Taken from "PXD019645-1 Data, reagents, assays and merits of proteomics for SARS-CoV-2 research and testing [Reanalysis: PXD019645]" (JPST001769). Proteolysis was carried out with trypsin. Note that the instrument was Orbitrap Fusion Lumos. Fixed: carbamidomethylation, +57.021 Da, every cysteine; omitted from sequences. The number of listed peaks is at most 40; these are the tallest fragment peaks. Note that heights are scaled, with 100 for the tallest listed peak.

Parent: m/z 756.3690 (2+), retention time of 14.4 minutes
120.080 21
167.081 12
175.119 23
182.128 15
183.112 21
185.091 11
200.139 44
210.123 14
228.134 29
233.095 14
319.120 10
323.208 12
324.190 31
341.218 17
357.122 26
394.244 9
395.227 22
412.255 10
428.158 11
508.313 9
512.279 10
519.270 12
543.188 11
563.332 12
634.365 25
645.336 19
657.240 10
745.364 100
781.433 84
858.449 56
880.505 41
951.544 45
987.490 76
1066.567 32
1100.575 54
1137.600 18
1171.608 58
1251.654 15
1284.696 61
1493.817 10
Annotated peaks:
* 175.12 = y1+
* 563.33 = y4+
* 634.37 = y5+
* 781.43 = y6+
* 880.51 = y7+
* 951.54 = y8+
* 1066.57 = y9+
* 1137.60 = y10+
* 1251.65 = y11+
* 357.12 = b3-H2O+
* 428.16 = b4-H2O+
* 543.19 = b5-H2O+
* 233.10 = a2+
* 120.08 = imm F
Shortlist:
1) EMNADAVFAFQLR (prob. 99%)
Calculated monoisotopic mass: 1510.7238 Da; Error: -0.3 ppm; Intensity explained: 34%; Cleavages seen: 9 of 12; Residues the ladder does not order: E1-M2, F10-L12